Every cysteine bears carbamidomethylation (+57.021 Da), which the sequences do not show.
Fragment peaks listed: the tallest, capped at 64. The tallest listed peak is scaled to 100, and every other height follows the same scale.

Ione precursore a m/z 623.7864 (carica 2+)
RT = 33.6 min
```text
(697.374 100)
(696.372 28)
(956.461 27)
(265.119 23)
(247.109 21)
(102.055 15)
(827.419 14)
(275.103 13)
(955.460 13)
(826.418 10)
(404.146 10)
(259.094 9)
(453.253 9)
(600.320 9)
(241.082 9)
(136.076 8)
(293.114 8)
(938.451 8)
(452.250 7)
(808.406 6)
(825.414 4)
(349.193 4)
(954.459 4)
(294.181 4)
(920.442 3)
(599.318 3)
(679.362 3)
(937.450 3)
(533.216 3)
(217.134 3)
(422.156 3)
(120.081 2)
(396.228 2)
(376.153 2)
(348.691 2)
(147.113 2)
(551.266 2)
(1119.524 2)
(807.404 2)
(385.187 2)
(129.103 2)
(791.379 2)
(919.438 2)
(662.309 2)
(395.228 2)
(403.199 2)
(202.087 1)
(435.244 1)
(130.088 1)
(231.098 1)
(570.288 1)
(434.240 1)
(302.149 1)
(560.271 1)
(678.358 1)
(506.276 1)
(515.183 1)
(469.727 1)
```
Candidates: {"EYEEPFGTFK": 0.99}
Modified residues: none
Molecular formula: C59H79N11O19
Precursor mass error: +2.3 ppm
Intensity explained: 35%
Cleavages seen: 8 of 9
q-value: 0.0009
Observed mass: 1245.558 Da
Matched peaks:
102.055  a1
120.081  immonium F
129.103  y1-H2O
130.088  y1-NH3
136.076  immonium Y
147.113  y1
265.119  a2
275.103  b2-H2O
293.114  b2
294.181  y2
302.149  PFG internal
348.691  y6^2+
395.228  y3
403.199  PFGT internal
404.146  b3-H2O
422.156  b3
434.240  y4-H2O
452.250  y4
599.318  y5
678.358  y6-H2O
696.372  y6
807.404  y7-H2O
825.414  y7
954.459  y8

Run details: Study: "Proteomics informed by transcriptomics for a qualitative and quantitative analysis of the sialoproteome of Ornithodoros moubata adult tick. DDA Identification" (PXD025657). Organism(s): Ornithodoros moubata. Sample details: material: saliva; time: adult. enzyme=trypsin. The mass spectrometer used for acquisition was TripleTOF 6600.